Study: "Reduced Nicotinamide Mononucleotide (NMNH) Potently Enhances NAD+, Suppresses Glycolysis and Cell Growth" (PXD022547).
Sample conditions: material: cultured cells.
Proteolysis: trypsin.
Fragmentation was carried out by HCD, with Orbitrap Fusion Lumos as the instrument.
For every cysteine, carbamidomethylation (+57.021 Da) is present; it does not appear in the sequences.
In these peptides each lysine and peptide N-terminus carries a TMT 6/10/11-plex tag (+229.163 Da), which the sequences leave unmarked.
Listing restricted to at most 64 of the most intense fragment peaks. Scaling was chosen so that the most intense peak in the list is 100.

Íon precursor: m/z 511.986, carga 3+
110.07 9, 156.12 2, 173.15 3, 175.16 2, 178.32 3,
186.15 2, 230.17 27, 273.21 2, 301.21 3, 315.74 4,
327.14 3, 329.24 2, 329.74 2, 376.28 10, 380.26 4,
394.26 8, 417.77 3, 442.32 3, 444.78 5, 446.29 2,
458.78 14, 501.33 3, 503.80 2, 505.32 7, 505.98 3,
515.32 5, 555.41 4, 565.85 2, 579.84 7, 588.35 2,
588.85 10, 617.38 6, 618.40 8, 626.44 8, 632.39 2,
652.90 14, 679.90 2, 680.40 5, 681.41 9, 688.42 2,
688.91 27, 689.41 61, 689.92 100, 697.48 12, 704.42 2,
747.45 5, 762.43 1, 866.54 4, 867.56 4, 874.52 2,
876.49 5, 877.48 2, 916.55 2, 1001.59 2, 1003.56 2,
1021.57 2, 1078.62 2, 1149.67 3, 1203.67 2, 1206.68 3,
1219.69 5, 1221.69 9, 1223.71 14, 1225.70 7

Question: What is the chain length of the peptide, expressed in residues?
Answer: 7 residues.

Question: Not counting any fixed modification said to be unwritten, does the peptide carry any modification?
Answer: No, there is none to report.

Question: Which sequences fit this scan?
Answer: AKEELEK (secure)

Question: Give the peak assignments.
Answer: 230.17 (tag ion), 273.21 (a1), 301.21 (b1), 329.74 (b2(2+)), 376.28 (y1), 394.26 (b3(2+)), 458.78 (b4(2+)), 505.32 (y2), 505.98 (p-18(3+)), 515.32 (b5(2+)), 579.84 (b6(2+)), 617.38 (y6(2+)), 618.40 (y3), 747.45 (y4), 876.49 (y5), 916.55 (b4)

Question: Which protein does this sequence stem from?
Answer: MICOS complex subunit MIC60 (IMMT, Q16891), residues 298 to 304.

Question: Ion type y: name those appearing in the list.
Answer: y1, y2, y3, y4, y5 and y6.